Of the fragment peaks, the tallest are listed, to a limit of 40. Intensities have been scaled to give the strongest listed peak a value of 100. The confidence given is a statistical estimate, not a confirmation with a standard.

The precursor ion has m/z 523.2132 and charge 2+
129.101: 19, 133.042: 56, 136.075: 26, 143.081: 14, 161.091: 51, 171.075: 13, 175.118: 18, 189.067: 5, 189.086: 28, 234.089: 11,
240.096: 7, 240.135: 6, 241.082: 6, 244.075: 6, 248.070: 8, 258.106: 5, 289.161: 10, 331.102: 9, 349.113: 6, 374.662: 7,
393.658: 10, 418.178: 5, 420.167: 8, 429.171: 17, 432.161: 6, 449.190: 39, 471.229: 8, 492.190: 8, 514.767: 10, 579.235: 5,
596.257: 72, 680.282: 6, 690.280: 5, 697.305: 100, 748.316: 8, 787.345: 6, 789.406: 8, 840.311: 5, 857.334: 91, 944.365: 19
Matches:
1. TSC[Carbamidomethyl]TFC[Carbamidomethyl]NR | 0.99
Modifications: carbamidomethylation on C3 and carbamidomethylation on C6
Calculated monoisotopic mass: 1044.4117 Da
Matched intensity: 76%
Backbone bonds with an ion: 7 of 7
Taxon: Caenorhabditis elegans
Neutral mass: 1044.412 Da
Order taken from the database: none
Marked peaks:
y1	175.118
y2	289.161
y3	449.190
y4	596.257
y5	697.305
y6	857.334
y6++	429.171
y7	944.365
b2	189.086
b3	349.113
y3-NH3	432.161
y4-NH3	579.235
y5-NH3	680.282
y6-NH3	840.311
y6-H2O++	420.167
b2-H2O	171.075
b3-H2O	331.102
a2	161.091
int(SC[Carbamidomethyl])	248.070
imm. C(cam)	133.042

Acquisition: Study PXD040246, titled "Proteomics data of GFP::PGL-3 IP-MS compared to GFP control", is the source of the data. The material is from Caenorhabditis elegans. The sample: material: embryos; treatment: heat stress (26 °C); extract: GFP-Trap immunoprecipitation. Cleaved with trypsin. Precursors were fragmented using HCD; instrument: Orbitrap Exploris 480.